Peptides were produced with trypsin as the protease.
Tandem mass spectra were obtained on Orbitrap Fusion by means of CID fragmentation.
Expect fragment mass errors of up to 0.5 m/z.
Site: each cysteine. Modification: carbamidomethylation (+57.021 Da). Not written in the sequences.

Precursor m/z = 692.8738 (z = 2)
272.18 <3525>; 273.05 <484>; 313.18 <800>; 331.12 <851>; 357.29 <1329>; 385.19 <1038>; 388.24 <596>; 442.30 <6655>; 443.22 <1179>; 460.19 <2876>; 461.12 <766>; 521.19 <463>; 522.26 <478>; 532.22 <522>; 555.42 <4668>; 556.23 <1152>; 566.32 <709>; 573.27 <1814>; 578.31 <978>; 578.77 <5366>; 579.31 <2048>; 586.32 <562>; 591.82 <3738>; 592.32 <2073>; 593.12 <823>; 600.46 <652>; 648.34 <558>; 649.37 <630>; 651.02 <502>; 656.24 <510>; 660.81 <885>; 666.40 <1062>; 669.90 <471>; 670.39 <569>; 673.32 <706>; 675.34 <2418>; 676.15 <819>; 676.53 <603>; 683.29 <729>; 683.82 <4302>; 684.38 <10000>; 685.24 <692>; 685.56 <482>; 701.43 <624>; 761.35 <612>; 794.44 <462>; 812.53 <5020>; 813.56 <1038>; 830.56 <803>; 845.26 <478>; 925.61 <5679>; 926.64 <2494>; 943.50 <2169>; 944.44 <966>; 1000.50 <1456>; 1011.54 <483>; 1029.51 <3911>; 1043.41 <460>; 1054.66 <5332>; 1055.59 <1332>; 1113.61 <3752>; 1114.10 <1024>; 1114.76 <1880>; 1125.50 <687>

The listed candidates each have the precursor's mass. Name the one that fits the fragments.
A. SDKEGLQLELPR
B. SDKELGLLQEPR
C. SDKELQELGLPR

SDKELQELGLPR, choice C.

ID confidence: high, 99%
Marked peaks:
272.18 → y_2
313.18 → b_3-H2O
331.12 → b_3
385.19 → y_3
442.30 → y_4
460.19 → b_4
461.12 → b_4 isotope
555.42 → y_5
573.27 → b_5
591.82 → y_10++
649.37 → y_11++
666.40 → y_6-H2O
683.29 → b_6-H2O
683.82 → prec-H2O++
684.38 → y_6
685.24 → y_6 isotope
701.43 → b_6
794.44 → y_7-H2O
812.53 → y_7
813.56 → y_7 isotope
830.56 → b_7
925.61 → y_8
926.64 → y_8 isotope
943.50 → b_8
944.44 → b_8 isotope
1000.50 → b_9
1054.66 → y_9
1055.59 → y_9 isotope
1113.61 → b_10